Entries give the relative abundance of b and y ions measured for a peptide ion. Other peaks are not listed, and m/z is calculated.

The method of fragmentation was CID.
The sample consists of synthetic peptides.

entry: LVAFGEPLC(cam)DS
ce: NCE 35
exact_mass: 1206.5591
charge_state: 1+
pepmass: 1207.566
peaks:
  381.107: 30  # y3+
  494.192: 10  # y4+
  591.244: 1000  # y5+
  617.329: 60  # b6+
  714.382: 20  # b7+
  720.287: 30  # y6+
  777.308: 110  # y7+
  827.466: 130  # b8+
  924.377: 300  # y8+
  987.497: 200  # b9+
  995.414: 490  # y9+
  1102.524: 350  # b10+

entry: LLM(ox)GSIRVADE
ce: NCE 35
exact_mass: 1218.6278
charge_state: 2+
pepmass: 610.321
peaks:
  227.175: 130  # b2+
  263.087: 250  # y2+
  334.124: 60  # y3+
  374.211: 160  # b3+
  394.228: 30  # b7++
  423.719: 80  # y8++
  431.232: 40  # b4+
  433.193: 100  # y4+
  443.763: 80  # b8++
  479.281: 190  # b9++
  497.237: 1000  # y9++
  518.264: 160  # b5+
  536.795: 810  # b10++
  553.779: 300  # y10++
  589.294: 330  # y5+
  631.348: 50  # b6+
  702.378: 260  # y6+
  787.449: 220  # b7+
  789.410: 150  # y7+
  846.432: 1000  # y8+
  886.518: 210  # b8+
  957.555: 530  # b9+
  993.467: 700  # y9+
  1072.582: 170  # b10+
  1106.551: 40  # y10+

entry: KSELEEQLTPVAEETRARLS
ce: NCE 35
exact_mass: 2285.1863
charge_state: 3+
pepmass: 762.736
peaks:
  345.177: 10  # b3+
  352.214: 30  # y6++
  416.735: 20  # y7++
  446.272: 20  # y4+
  458.261: 20  # b4+
  516.775: 20  # y9++
  529.772: 10  # b9++
  566.309: 10  # y10++
  587.304: 40  # b5+
  614.836: 130  # y11++
  627.832: 10  # b11++
  663.351: 10  # b12++
  665.360: 150  # y12++
  703.421: 30  # y6+
  716.346: 50  # b6+
  721.902: 270  # y13++
  727.872: 30  # b13++
  785.931: 280  # y14++
  832.464: 30  # y7+
  844.405: 30  # b7+
  850.452: 530  # y15++
  914.974: 610  # y16++
  920.968: 10  # b16++
  957.489: 40  # b8+
  971.516: 420  # y17++
  1036.037: 360  # y18++
  1058.536: 50  # b9+
  1079.553: 1000  # y19++

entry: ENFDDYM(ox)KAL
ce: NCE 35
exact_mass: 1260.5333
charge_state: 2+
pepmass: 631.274
peaks:
  203.139: 40  # y2+
  244.093: 50  # b2+
  331.234: 130  # y3+
  391.161: 30  # b3+
  478.269: 100  # y4+
  506.188: 30  # b4+
  509.731: 60  # y8++
  530.208: 170  # b8++
  565.727: 1000  # b9++
  566.753: 50  # y9++
  621.215: 50  # b5+
  641.333: 80  # y5+
  756.360: 130  # y6+
  784.278: 20  # b6+
  871.387: 180  # y7+
  931.314: 90  # b7+
  1018.455: 150  # y8+
  1059.409: 110  # b8+
  1130.446: 100  # b9+

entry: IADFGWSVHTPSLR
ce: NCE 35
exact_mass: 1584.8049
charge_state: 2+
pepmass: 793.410
peaks:
  288.203: 32  # y2+
  300.155: 65  # b3+
  375.235: 16  # y3+
  448.751: 16  # y8++
  472.288: 952  # y4+
  504.245: 65  # b5+
  541.791: 65  # y9++
  570.301: 113  # y10++
  573.336: 709  # y5+
  643.836: 1000  # y11++
  690.325: 161  # b6+
  701.349: 355  # y12++
  706.354: 32  # b13++
  710.394: 984  # y6+
  736.868: 145  # y13++
  777.357: 81  # b7+
  809.463: 306  # y7+
  876.425: 97  # b8+
  896.495: 903  # y8+
  1013.484: 516  # b9+
  1082.574: 258  # y9+
  1114.532: 742  # b10+
  1139.596: 355  # y10+
  1286.664: 32  # y11+
  1298.616: 16  # b12+
  1401.691: 48  # y12+
  1411.700: 113  # b13+

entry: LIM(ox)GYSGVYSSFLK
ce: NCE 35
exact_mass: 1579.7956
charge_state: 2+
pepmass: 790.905
peaks:
  260.197: 20  # y2+
  374.211: 130  # b3+
  407.265: 40  # y3+
  431.232: 40  # b4+
  494.297: 130  # y4+
  581.329: 230  # y5+
  594.296: 200  # b5+
  677.821: 940  # y12++
  681.328: 130  # b6+
  734.363: 100  # y13++
  738.349: 50  # b7+
  744.393: 500  # y6+
  837.417: 150  # b8+
  843.461: 120  # y7+
  900.483: 580  # y8+
  987.515: 1000  # y9+
  1000.481: 90  # b9+
  1087.513: 50  # b10+
  1150.578: 190  # y10+
  1174.545: 20  # b11+
  1207.599: 730  # y11+
  1321.613: 20  # b12+
  1354.635: 290  # y12+
  1434.697: 60  # b13+

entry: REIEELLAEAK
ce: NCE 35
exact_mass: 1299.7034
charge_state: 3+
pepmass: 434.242
peaks:
  147.113: 30  # y1+
  200.121: 10  # b3++
  218.150: 40  # y2+
  264.642: 40  # b4++
  266.160: 230  # y5++
  286.151: 20  # b2+
  322.703: 180  # y6++
  329.164: 100  # b5++
  347.193: 130  # y3+
  385.706: 490  # b6++
  387.224: 50  # y7++
  399.235: 110  # b3+
  418.230: 1000  # y4+
  442.248: 220  # b7++
  477.766: 210  # b8++
  508.287: 10  # y9++
  528.278: 130  # b4+
  531.314: 700  # y5+
  542.288: 90  # b9++
  577.806: 20  # b10++
  644.398: 90  # y6+
  657.320: 530  # b5+
  770.404: 410  # b6+
  773.440: 40  # y7+
  883.488: 10  # b7+

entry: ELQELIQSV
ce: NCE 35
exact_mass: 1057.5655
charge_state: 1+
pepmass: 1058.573
peaks:
  371.193: 100  # b3+
  500.235: 50  # b4+
  559.345: 30  # y5+
  613.319: 450  # b5+
  688.388: 30  # y6+
  726.403: 1000  # b6+
  816.446: 50  # y7+
  854.462: 460  # b7+
  941.494: 790  # b8+

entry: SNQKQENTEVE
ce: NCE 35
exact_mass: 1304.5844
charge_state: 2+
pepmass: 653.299
peaks:
  247.129: 165  # y2+
  330.141: 66  # b3+
  358.172: 33  # b6++
  376.171: 44  # y3+
  458.236: 66  # b4+
  477.219: 77  # y4+
  530.239: 286  # b9++
  552.762: 44  # y9++
  579.773: 1000  # b10++
  586.294: 33  # b5+
  591.262: 99  # y5+
  609.784: 22  # y10++
  715.337: 77  # b6+
  720.305: 55  # y6+
  829.380: 187  # b7+
  848.363: 44  # y7+
  930.428: 99  # b8+
  976.458: 22  # y8+
  1059.470: 396  # b9+
  1104.517: 33  # y9+
  1158.539: 22  # b10+

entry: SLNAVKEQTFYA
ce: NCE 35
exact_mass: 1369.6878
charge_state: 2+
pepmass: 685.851
peaks:
  253.118: 300  # y2+
  315.166: 20  # b3+
  371.708: 10  # b7++
  386.203: 110  # b4+
  400.187: 70  # y3+
  485.272: 200  # b5+
  486.261: 110  # b9++
  493.253: 10  # y8++
  501.234: 90  # y4+
  528.772: 30  # y9++
  559.796: 280  # b10++
  585.793: 240  # y10++
  613.367: 80  # b6+
  629.293: 110  # y5+
  641.327: 1000  # b11++
  742.409: 50  # b7+
  758.336: 60  # y6+
  870.468: 220  # b8+
  886.430: 360  # y7+
  971.516: 190  # b9+
  985.499: 150  # y8+
  1056.536: 50  # y9+
  1118.584: 790  # b10+
  1170.579: 60  # y10+

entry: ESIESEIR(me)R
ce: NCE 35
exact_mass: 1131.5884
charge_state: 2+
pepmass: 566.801
peaks:
  175.119: 170  # y1+
  217.082: 50  # b2+
  294.185: 100  # y4++
  330.166: 40  # b3+
  402.222: 70  # y6++
  458.320: 330  # y3+
  459.209: 120  # b4+
  479.746: 30  # b8++
  502.280: 1000  # y8++
  546.241: 60  # b5+
  587.362: 20  # y4+
  674.394: 90  # y5+
  675.283: 60  # b6+
  788.367: 20  # b7+
  803.437: 50  # y6+
  916.521: 30  # y7+
  958.484: 420  # b8+

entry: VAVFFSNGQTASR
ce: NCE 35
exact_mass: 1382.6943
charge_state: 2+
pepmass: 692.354
peaks:
  262.151: 140  # y2+
  270.181: 140  # b3+
  333.188: 110  # y3+
  417.250: 140  # b4+
  434.236: 320  # y4+
  484.233: 60  # y9++
  557.767: 400  # y10++
  562.294: 100  # y5+
  564.318: 320  # b5+
  607.302: 360  # y11++
  619.316: 300  # y6+
  642.820: 50  # y12++
  651.350: 80  # b6+
  733.359: 340  # y7+
  765.393: 70  # b7+
  820.391: 1000  # y8+
  822.414: 60  # b8+
  950.473: 230  # b9+
  967.459: 720  # y9+
  1051.521: 80  # b10+
  1114.528: 460  # y10+
  1122.558: 130  # b11+
  1209.590: 40  # b12+
  1213.596: 50  # y11+

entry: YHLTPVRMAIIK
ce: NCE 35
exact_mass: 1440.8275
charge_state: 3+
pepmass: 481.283
peaks:
  147.113: 20  # y1+
  260.197: 10  # y2+
  301.130: 290  # b2+
  414.214: 60  # b3+
  464.294: 110  # y8++
  515.261: 180  # b4+
  535.284: 60  # b9++
  571.360: 1000  # y10++
  591.826: 120  # b10++
  639.889: 90  # y11++
  648.368: 90  # b11++
  927.581: 20  # y8+
  1182.645: 10  # b10+